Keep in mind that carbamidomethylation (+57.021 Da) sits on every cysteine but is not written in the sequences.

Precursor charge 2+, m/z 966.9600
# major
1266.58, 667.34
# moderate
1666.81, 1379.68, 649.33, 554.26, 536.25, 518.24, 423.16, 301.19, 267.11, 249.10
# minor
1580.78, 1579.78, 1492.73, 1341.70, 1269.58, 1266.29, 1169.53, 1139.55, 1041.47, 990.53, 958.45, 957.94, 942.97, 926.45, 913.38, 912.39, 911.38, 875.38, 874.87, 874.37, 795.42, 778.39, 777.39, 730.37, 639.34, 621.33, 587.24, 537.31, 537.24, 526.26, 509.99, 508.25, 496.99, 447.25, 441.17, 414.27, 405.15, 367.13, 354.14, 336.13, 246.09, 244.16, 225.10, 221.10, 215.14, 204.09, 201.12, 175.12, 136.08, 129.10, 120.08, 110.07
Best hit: EHSSLLPQDMMSYIGPK
Certainty: 0.99
Molecular formula: C84H133N21O27S2
Calculated monoisotopic mass: 1931.9121 Da
Intensity explained: 79%
Backbone bonds with an ion: 13 of 16
Protein: GPI-anchor transamidase component PIGS (PIGS, Q96S52)
Protein positions: 149-165
Identified fragments: 244.16 y2, 301.19 y3, 414.27 y4, 795.42 y7, 926.45 y8, 1041.47 y9, 1169.53 y10, 1266.58 y11, 1379.68 y12, 1492.73 y13, 1579.78 y14, 1666.81 y15, 267.11 b2, 354.14 b3, 441.17 b4, 554.26 b5, 667.34 b6, 1269.58 b11, 129.10 y1-H2O, 777.39 y7-H2O, 778.39 y7-NH3, 249.10 b2-H2O, 336.13 b3-H2O, 423.16 b4-H2O, 536.25 b5-H2O, 649.33 b6-H2O, 526.26 a5, 639.34 a6, 957.94 p-H2O 2+, 958.45 p-NH3 2+, 201.12 internal SL, 225.10 internal HS, 110.07 imm(H), 136.08 imm(Y), 1580.78 y14 iso1

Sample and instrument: Species sampled: Homo sapiens. Method used for fragmentation: HCD.